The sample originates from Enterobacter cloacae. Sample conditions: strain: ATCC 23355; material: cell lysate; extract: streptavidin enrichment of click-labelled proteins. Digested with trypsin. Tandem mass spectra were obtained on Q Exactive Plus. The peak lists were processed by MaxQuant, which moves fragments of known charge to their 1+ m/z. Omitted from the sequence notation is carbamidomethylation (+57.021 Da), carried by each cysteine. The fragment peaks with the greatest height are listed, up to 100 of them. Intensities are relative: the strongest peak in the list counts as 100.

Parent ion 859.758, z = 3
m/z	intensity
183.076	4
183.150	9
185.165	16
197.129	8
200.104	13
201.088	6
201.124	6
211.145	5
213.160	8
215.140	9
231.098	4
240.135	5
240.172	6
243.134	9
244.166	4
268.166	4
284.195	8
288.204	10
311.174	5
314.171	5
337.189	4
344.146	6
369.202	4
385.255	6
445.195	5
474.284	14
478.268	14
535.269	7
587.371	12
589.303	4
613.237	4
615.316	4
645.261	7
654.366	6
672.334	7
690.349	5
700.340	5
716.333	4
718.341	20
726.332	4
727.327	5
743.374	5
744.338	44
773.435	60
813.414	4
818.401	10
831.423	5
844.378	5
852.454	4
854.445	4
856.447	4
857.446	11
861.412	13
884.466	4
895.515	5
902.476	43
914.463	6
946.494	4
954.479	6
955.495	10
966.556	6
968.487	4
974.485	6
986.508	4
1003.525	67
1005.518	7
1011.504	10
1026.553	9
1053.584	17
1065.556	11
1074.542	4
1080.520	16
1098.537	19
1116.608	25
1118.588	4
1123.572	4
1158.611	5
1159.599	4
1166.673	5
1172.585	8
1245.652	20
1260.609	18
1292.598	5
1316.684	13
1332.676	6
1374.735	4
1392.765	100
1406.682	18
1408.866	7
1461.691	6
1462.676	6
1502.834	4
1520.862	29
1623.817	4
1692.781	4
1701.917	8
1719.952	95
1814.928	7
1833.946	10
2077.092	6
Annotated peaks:
mz,ion
288.20,y2 +LR
474.28,y3 +W
587.37,y4 +L
773.44,y6 +GE
902.48,y7 +E
1003.53,y8 +T
1116.61,y9 +L
1245.65,y10 +E
1316.68,y11 +A
1623.82,y14 +GSY
1833.95,y16 +PI
243.13,b2 +LE
645.26,b6
744.34,b7 +V
954.48,b9 +PI
1011.50,b10 +G
1098.54,b11 +S
1461.69,b14 +YAE
884.47,y7-H2O
986.51,y8-NH3
726.33,b7-H2O
1080.52,b11-H2O
215.14,a2
268.17,int PIG
314.17,int AEL
589.30,int PIGSYA
Best hit: LEGGCQVPIGSYAELTEGELWLR
ID confidence: 99%
Modifications: only the fixed ones | Molecular formula: C114H177N29O37S | Calculated mass: 2576.2581 Da | Cleavages seen: 15 of 22 | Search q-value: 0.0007 | Protein: Porphobilinogen deaminase (hemC, A0A157F505) | Precursor neutral mass: 2576.252 Da